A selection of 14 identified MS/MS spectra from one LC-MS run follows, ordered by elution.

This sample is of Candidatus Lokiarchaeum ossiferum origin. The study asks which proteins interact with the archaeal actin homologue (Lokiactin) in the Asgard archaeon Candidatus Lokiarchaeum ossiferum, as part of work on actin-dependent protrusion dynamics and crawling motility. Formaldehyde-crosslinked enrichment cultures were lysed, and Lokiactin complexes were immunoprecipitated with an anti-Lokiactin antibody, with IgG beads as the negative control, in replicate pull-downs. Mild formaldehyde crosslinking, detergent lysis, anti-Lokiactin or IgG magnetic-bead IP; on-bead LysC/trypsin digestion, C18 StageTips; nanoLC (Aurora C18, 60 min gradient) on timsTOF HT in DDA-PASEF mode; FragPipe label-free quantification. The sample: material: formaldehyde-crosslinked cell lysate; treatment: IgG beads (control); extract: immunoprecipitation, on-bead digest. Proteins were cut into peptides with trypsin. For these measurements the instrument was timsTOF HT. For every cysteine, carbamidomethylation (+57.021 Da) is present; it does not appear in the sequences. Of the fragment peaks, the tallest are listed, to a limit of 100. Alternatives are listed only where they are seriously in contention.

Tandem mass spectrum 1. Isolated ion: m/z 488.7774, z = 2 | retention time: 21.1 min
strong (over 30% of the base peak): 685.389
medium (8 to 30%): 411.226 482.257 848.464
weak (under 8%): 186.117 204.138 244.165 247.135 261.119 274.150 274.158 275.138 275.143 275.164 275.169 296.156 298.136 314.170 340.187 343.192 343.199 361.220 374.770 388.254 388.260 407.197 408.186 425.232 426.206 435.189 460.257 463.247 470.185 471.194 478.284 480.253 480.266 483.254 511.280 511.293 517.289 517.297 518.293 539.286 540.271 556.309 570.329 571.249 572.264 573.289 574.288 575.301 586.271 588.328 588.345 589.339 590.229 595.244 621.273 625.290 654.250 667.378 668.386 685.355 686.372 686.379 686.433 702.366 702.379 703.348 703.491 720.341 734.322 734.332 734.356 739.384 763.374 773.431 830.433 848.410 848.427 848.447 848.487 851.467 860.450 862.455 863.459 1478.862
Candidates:
1) KYPAELAGK (confident)
Labelled peaks:
204.14	y2
275.17	y3
388.25	y4
517.30	y5
588.33	y6
685.39	y7
343.20	y7 2+
848.45	y8
460.26	b4
702.38	b6
773.43	b7
830.43	b8
186.12	y4-NH3 2+
570.33	y6-H2O
667.38	y7-H2O
274.16	b2-H2O
275.14	b2-NH3
572.26	b5-NH3
685.36	b6-NH3
361.22	a3
480.27	prec-NH3 2+
314.17	internal-AEL
482.26	internal-PAELA

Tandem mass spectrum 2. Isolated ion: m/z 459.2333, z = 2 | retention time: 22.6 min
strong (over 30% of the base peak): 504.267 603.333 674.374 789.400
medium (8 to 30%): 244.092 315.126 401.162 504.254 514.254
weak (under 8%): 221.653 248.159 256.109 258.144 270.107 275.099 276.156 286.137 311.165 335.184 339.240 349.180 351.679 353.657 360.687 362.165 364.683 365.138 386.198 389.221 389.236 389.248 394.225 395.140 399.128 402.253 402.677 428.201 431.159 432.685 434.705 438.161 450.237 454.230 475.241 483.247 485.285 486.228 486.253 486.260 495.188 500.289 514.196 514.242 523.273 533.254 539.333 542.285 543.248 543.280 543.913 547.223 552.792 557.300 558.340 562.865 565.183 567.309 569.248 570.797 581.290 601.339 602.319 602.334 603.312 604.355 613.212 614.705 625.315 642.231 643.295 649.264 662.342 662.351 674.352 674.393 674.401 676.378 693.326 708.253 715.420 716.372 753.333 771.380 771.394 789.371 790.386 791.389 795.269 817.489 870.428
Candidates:
1) GADAVDIEK (confident)
Labelled peaks:
276.16	y2
389.24	y3
504.27	y4
603.33	y5
674.37	y6
789.40	y7
244.09	b3
315.13	b4
258.14	y2-H2O
486.25	y4-H2O
771.39	y7-H2O
386.20	y7-H2O 2+
753.33	b8-H2O

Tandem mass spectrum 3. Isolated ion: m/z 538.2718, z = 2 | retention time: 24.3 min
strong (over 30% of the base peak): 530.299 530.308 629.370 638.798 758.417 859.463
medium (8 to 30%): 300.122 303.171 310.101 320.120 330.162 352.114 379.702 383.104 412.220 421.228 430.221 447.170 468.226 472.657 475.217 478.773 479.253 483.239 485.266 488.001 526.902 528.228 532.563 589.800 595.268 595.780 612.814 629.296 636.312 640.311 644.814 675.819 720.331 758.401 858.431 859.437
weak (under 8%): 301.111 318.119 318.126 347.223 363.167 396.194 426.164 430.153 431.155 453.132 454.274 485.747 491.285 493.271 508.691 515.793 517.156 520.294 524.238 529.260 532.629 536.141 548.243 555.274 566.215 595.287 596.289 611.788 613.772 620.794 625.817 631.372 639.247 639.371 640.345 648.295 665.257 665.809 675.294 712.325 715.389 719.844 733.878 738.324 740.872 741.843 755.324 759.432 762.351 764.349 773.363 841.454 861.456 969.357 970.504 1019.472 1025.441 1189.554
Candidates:
1) SETEVNIAGR (confident)
Labelled peaks:
530.31	y5
629.37	y6
758.42	y7
859.46	y8
318.13	b3
447.17	b4
773.36	b7
841.45	y8-H2O
421.23	y8-H2O 2+
970.50	y9-H2O
485.75	y9-H2O 2+
300.12	b3-H2O
528.23	b5-H2O
529.26	prec-H2O 2+
330.16	internal-TEV

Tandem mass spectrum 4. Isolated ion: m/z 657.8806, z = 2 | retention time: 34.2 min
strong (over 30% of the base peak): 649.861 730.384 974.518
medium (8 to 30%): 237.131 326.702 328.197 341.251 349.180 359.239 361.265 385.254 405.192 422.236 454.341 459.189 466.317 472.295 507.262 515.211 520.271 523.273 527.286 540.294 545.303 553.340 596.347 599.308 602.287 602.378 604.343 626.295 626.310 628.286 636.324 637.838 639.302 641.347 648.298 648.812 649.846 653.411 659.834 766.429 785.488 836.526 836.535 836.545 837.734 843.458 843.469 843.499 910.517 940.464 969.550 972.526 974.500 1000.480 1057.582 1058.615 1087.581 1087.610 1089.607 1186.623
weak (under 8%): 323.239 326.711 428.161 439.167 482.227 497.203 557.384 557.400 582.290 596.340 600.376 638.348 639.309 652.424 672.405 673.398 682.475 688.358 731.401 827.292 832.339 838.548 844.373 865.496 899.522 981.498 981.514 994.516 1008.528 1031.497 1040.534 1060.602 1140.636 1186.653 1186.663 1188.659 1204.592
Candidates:
1) KVIMLGNEAIAR (confident)
Labelled peaks:
359.24	y3
730.38	y7
843.47	y8
422.24	y8 2+
974.50	y9
1087.58	y10
1186.66	y11
341.25	b3
472.30	b4
1140.64	b11
323.24	b3-H2O

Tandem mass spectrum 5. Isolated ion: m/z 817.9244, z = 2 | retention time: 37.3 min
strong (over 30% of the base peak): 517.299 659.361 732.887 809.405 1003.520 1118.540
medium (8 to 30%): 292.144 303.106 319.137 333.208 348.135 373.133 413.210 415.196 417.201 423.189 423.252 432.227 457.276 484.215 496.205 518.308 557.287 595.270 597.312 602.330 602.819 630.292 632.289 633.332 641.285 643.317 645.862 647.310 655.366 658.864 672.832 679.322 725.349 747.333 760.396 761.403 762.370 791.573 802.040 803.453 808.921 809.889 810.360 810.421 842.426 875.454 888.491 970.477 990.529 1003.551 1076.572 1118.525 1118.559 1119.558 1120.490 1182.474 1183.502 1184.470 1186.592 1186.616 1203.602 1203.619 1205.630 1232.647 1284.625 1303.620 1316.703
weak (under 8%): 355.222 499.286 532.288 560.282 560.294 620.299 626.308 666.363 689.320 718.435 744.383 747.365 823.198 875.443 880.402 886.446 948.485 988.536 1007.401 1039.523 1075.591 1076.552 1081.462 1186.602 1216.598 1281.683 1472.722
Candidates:
1) NGFIQSLKDDPSVSK (confident)
Labelled peaks:
333.21	y3
517.30	y5
747.37	y7
875.44	y8
988.54	y9
1203.62	y11
1316.70	y12
658.86	y12 2+
319.14	b3
432.23	b4
560.28	b5
647.31	b6
760.40	b7
888.49	b8
1003.52	b9
1118.54	b10
499.29	y5-H2O
1186.59	y11-NH3
415.20	b4-NH3
630.29	b6-NH3
1284.63	b12-H2O
643.32	b12-NH3 2+
532.29	a5
808.92	prec-H2O 2+
809.41	prec-NH3 2+
457.28	internal-QSLK
659.36	y12 2+ M+1

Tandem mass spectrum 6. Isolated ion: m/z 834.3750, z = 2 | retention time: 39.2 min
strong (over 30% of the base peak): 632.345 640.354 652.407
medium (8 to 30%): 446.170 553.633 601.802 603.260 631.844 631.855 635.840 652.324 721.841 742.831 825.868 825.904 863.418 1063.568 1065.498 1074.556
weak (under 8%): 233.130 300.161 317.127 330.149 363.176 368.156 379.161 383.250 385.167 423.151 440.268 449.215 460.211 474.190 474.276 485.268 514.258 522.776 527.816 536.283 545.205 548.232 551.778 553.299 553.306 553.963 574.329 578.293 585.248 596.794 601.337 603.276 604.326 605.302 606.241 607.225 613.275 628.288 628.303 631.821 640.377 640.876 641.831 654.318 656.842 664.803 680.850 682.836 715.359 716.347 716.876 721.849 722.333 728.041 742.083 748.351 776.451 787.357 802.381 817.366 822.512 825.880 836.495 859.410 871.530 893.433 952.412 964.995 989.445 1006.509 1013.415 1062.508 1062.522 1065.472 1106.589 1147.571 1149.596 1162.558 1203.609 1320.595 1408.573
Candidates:
1) M(+15.99)LSEEAQFLPDDEK (fairly confident)
Labelled peaks:
603.26	y5
716.35	y6
863.42	y7
1062.51	y9
1320.60	y11
606.24	b5
952.41	b8
1065.50	b9
1162.56	b10
585.25	y5-H2O
330.15	b3-H2O
233.13	a2
802.38	prec-CH4SO 2+
825.87	prec-NH3 2+

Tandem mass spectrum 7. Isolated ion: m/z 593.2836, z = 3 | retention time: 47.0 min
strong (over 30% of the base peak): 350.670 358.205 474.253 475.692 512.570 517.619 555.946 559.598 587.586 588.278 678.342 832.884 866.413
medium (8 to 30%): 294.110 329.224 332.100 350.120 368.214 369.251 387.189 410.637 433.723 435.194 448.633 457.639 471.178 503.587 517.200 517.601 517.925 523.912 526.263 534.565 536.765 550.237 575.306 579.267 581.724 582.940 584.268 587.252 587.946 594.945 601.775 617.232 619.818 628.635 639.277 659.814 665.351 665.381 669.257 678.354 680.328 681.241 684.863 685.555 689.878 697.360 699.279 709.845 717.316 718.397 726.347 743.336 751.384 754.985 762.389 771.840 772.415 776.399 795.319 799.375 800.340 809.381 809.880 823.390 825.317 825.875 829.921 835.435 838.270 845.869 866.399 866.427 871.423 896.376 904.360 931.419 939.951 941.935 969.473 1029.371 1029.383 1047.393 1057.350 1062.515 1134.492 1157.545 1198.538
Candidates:
1) IGGTMHMALGMGFPETK (fairly confident)
Labelled peaks:
474.25	y4
678.34	y6
809.38	y7
866.41	y8
659.81	y12 2+
832.88	y16 2+
969.47	b10
1157.55	b12
579.27	b12 2+

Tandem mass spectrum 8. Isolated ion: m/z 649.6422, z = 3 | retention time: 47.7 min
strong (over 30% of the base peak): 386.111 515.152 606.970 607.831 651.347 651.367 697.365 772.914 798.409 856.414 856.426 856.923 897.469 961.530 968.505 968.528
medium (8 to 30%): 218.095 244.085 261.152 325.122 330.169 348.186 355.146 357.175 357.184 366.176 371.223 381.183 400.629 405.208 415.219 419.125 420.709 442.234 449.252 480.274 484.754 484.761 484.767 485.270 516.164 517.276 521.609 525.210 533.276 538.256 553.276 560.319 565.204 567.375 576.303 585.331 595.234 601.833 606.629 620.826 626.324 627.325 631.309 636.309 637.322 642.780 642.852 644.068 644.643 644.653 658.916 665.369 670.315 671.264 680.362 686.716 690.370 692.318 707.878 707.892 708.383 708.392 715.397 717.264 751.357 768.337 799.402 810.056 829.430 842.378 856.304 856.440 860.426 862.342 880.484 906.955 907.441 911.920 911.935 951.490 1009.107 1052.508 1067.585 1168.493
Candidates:
1) ECNELSFVAVTAHDLNK (confident)
Labelled peaks:
261.15	y2
626.32	y5
697.37	y6
798.41	y7
897.47	y8
968.51	y9
484.76	y9 2+
1067.59	y10
607.83	y11 2+
651.35	y12 2+
707.89	y13 2+
829.43	y15 2+
606.63	y16 3+
951.49	y9-NH3
386.11	b3-H2O
515.15	b4-H2O
862.34	b7-H2O
357.18	internal-NEL
366.18	internal-HDL
708.39	y13 2+ M+1

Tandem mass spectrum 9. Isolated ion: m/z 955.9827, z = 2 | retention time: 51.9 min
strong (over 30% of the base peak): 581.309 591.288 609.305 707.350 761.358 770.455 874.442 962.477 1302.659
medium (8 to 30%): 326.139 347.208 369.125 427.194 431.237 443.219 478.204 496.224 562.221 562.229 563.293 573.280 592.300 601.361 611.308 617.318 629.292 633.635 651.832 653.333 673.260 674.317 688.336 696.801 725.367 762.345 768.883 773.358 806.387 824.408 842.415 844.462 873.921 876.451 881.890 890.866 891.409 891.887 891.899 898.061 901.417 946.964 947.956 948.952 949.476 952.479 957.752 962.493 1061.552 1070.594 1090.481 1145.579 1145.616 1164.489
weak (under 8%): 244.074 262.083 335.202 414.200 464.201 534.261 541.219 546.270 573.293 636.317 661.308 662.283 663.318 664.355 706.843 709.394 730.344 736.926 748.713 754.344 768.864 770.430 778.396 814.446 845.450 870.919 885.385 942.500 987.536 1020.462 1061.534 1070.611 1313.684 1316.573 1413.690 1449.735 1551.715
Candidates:
1) GLGFSFPGSVSPNDSTTLK (confident)
Labelled peaks:
664.36	y6
778.40	y7
962.48	y9
1061.55	y10
1302.66	y13
651.83	y13 2+
1449.74	y14
725.37	y14 2+
768.88	y15 2+
842.42	y16 2+
870.92	y17 2+
609.31	b6
949.48	b10
591.29	b6-H2O
581.31	a6

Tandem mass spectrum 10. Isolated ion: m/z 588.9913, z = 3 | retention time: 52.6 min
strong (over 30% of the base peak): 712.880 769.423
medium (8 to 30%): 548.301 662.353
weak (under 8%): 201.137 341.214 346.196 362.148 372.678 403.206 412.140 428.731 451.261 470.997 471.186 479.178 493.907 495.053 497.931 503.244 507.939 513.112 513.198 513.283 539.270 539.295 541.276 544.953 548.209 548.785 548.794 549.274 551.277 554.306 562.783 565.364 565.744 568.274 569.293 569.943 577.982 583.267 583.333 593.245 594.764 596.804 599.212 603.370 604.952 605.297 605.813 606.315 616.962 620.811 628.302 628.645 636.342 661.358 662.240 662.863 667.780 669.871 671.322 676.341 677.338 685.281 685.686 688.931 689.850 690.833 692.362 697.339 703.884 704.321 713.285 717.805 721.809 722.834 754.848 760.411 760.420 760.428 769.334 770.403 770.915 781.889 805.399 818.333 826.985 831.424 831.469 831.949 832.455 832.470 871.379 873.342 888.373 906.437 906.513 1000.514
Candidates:
1) NILTIDPYRDIIYR (fairly confident)
Labelled peaks:
451.26	y3
548.30	y8 2+
605.81	y9 2+
662.35	y10 2+
712.88	y11 2+
769.42	y12 2+
513.28	y12 3+
341.21	b3
661.36	y5-H2O
539.30	y8-H2O 2+
596.80	y9-H2O 2+
703.88	y11-H2O 2+
760.42	y12-H2O 2+
606.32	y9 2+ M+1

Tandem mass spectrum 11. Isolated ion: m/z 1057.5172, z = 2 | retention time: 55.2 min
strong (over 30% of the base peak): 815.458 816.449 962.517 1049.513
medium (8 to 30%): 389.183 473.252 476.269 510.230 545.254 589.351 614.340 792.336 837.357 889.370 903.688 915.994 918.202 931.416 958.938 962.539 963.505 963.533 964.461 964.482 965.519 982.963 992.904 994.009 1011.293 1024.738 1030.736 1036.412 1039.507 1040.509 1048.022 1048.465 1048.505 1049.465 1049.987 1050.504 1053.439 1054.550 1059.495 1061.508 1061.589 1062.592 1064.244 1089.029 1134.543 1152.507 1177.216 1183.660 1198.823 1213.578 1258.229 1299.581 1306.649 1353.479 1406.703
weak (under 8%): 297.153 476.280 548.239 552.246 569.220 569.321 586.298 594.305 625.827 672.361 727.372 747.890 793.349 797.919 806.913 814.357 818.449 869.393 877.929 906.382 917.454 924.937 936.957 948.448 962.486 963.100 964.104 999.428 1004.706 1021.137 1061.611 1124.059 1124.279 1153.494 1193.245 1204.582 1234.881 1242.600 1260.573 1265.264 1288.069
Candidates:
1) QITDSYTDEVFPEIDTLK (fairly confident)
Labelled peaks:
476.27	y4
589.35	y5
815.46	y7
962.52	y8
1061.59	y9
1406.70	y12
936.96	y16 2+
545.25	b5
1053.44	b9
1152.51	b10
1299.58	b11
792.34	b7-NH3
906.38	b8-H2O
1036.41	b9-NH3
1048.51	prec-H2O 2+

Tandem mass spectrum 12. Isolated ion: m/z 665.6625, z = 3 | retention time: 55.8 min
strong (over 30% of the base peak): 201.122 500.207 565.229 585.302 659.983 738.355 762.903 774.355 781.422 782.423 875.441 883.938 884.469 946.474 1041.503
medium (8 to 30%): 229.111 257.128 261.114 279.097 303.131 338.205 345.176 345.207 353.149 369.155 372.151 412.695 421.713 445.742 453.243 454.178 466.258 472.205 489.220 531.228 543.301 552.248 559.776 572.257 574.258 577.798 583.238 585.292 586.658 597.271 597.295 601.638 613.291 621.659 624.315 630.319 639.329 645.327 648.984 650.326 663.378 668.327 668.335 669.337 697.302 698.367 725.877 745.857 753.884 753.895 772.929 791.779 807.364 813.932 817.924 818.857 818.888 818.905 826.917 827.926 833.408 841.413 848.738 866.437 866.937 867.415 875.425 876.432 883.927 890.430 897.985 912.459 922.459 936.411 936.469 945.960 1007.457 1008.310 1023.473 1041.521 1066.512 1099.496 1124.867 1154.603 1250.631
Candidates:
1) DLNEQQILEMIADHPTK (confident)
Labelled peaks:
345.21	y3
597.30	y5
668.34	y6
781.42	y7
912.46	y8
1041.50	y9
1154.60	y10
577.80	y10 2+
698.37	y12 2+
826.92	y14 2+
883.94	y15 2+
472.21	b4
841.41	b7
650.33	y6-H2O
1023.47	y9-H2O
1250.63	y11-NH3
753.88	y13-NH3 2+
817.92	y14-H2O 2+
875.43	y15-NH3 2+
583.24	b5-NH3
936.47	b8-H2O
1066.51	b9-NH3
201.12	a2
659.98	prec-NH3 3+
372.15	internal-NEQ
500.21	internal-NEQQ

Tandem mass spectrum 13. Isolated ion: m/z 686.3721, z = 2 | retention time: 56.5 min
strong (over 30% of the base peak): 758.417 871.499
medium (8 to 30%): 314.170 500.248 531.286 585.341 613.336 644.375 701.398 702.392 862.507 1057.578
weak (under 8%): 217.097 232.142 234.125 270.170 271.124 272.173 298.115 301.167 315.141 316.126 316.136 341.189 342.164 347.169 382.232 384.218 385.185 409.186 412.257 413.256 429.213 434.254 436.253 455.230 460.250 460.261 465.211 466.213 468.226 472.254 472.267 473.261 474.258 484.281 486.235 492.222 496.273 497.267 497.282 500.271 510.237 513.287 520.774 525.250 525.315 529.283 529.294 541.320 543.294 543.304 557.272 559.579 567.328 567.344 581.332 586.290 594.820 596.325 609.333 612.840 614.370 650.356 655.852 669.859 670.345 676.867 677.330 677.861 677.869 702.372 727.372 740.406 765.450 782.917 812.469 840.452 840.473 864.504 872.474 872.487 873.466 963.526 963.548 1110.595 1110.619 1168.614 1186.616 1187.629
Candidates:
1) FNFTPIAFTSVK (fairly confident)
Labelled peaks:
434.25	y4
581.33	y5
765.45	y7
862.51	y8
963.55	y9
1110.62	y10
612.84	y11 2+
409.19	b3
510.24	b4
492.22	b4-H2O
702.37	b6-H2O
234.13	a2
677.86	prec-NH3 2+

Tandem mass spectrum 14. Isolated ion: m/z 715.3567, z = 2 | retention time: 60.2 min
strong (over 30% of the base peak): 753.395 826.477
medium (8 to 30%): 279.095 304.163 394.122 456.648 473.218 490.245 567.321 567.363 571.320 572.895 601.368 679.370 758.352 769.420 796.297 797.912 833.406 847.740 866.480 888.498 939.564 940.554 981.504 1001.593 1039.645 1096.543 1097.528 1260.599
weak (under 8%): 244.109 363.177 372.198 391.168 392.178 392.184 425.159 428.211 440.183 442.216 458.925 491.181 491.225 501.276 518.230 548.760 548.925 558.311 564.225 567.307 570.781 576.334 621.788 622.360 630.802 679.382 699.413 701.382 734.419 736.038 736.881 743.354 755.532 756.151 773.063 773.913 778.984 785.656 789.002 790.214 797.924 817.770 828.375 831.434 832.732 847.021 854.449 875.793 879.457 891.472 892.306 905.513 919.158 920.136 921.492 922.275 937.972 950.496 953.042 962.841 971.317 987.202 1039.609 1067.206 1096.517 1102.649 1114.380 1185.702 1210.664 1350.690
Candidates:
1) GLYDDIWSFSVK (fairly confident)
Labelled peaks:
567.31	y5
753.40	y6
866.48	y7
981.50	y8
1096.54	y9
548.76	y9 2+
564.23	b5
621.79	y10-NH3 2+